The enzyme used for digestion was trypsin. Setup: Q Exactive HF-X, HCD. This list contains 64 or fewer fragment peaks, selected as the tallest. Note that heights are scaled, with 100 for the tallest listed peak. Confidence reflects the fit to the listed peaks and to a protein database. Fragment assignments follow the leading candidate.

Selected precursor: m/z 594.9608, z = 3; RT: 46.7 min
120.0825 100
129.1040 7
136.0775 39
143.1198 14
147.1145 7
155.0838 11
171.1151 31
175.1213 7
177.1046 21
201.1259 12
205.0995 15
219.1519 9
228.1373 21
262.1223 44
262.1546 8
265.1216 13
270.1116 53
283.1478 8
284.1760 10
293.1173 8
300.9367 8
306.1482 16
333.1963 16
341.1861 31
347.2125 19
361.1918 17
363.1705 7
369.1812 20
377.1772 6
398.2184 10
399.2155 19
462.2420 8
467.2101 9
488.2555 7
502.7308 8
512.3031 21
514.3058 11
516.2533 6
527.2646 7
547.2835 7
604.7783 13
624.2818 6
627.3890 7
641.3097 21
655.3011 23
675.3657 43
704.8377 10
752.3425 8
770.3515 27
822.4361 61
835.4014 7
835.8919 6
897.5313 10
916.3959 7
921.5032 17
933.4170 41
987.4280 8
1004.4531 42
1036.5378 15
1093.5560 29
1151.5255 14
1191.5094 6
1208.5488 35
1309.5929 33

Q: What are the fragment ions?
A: 120.0825 -> imm. F; 262.1223 -> int. GGF; 1004.4531 -> y8; 933.4170 -> y7; 136.0775 -> imm. Y; 1208.5488 -> y10; 1309.5929 -> y11; 171.1151 -> b2; 770.3515 -> y6; 655.3011 -> y11^2+; 641.3097 -> y5; 177.1046 -> int. GF-CO; 228.1373 -> b3; 361.1918 -> int. GGFV; 306.1482 -> int. TGF; 205.0995 -> int. GF; 1151.5255 -> y9; 143.1198 -> a2; 265.1216 -> int. YE-CO; 604.7783 -> y10^2+; 201.1259 -> int. VT; 284.1760 -> y2; 398.2184 -> y3; 704.8377 -> y12^2+; 467.2101 -> y7^2+; 293.1173 -> int. YE; 502.7308 -> y8^2+; 987.4280 -> y8-NH3; 752.3425 -> y6-H2O; 916.3959 -> y7-NH3; 147.1145 -> y1; 835.4014 -> y15^2+; 129.1040 -> y1-H2O; 527.2646 -> y4; 624.2818 -> y5-NH3; 1191.5094 -> y10-NH3

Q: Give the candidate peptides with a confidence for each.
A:
#1 IGGFVTGFAYENENHK | 0.99

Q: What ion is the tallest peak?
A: At m/z 120.0825 the ion is imm. F, which denotes the immonium ion of phenylalanine.

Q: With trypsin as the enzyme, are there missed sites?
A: Zero missed sites.

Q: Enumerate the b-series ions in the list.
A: b2 and b3.

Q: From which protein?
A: RNA-binding protein (KII88_07650, A0AB35G144, Leuconostoc gelidum), residues 44 to 59 (shared; other genes: 2).